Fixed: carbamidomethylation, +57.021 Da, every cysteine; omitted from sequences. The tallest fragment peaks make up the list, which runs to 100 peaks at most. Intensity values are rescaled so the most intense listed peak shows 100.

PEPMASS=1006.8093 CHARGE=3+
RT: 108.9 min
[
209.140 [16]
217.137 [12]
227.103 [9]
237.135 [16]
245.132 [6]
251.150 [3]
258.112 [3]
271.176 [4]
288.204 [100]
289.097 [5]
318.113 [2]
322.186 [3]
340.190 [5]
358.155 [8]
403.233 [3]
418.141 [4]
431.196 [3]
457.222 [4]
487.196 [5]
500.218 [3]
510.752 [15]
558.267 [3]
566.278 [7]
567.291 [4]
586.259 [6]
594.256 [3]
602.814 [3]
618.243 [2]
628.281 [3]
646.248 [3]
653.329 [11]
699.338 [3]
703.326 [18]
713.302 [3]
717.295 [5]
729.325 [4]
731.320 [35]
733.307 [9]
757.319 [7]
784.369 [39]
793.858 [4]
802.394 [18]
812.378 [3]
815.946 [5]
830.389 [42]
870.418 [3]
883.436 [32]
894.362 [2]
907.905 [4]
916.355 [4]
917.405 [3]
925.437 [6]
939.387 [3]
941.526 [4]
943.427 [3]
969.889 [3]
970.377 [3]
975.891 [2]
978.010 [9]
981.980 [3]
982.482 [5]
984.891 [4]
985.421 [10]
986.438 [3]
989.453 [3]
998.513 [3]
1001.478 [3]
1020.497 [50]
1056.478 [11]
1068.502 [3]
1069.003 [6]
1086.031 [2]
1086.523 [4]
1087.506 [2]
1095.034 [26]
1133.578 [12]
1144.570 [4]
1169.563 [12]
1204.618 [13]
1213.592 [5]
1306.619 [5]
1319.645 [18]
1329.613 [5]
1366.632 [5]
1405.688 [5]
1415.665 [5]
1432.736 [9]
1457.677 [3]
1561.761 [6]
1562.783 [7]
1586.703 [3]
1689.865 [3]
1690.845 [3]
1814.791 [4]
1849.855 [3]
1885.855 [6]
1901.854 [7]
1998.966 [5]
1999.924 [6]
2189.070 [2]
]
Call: LMEGYHVPELCQELDAIHVMSYDLR 99%
Mods: only the fixed ones | Chemical formula: C132H204N34O41S3 | Calculated mass: 3017.4085 Da | Share of listed intensity explained: 81% | Bonds covered: 19 of 24 | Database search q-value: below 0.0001 | Neutral mass: 3017.406 Da | Stretches of unproven order: L1-M2, E3-G4, P8-E9, S21-Y22, L24-R25
Identified fragments:
y2: 288.204
y3: 403.233
y5: 653.329
y6: 784.369
y7: 883.436
y8: 1020.497
y8^2: 510.752
y9: 1133.578
y9^2: 567.291
y10: 1204.618
y10^2: 602.814
y11: 1319.645
y12: 1432.736
y13: 1561.761
y15: 1849.855
y15^2: 925.437
y16^2: 981.980
y18: 2189.070
y18^2: 1095.034
y19^2: 1144.570
b2: 245.132
b4: 431.196
b5: 594.256
b6: 731.320
b7: 830.389
b9: 1056.478
b10: 1169.563
b11: 1329.613
b12: 1457.677
b12^2: 729.325
b13: 1586.703
b13^2: 793.858
b15: 1814.791
b15^2: 907.905
b16: 1885.855
b16^2: 943.427
b17: 1998.966
b18^2: 1068.502
y2-17: 271.176
y18-18^2: 1086.031
y18-17^2: 1086.523
b6-18: 713.302
b7-18: 812.378
a2: 217.137
a6: 703.326
a7: 802.394
int. HV-28: 209.140
int. PE: 227.103
int. HV: 237.135
int. IH: 251.150
int. QE: 258.112
int. CQ: 289.097
int. MEG: 318.113
int. AIH: 322.186
int. PEL: 340.190
int. GYH: 358.155
int. CQE: 418.141
int. GYHV: 457.222
int. EGYH: 487.196
int. PELC: 500.218
int. PELCQ: 628.281
int. PELCQE: 757.319
y16^2 iso1: 982.482
b18^2 iso1: 1069.003

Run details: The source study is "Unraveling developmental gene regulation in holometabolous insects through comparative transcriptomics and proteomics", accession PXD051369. Taxon: Bombyx mori. The sample was digested using trypsin. Instrument and fragmentation method: Orbitrap Exploris 480, HCD.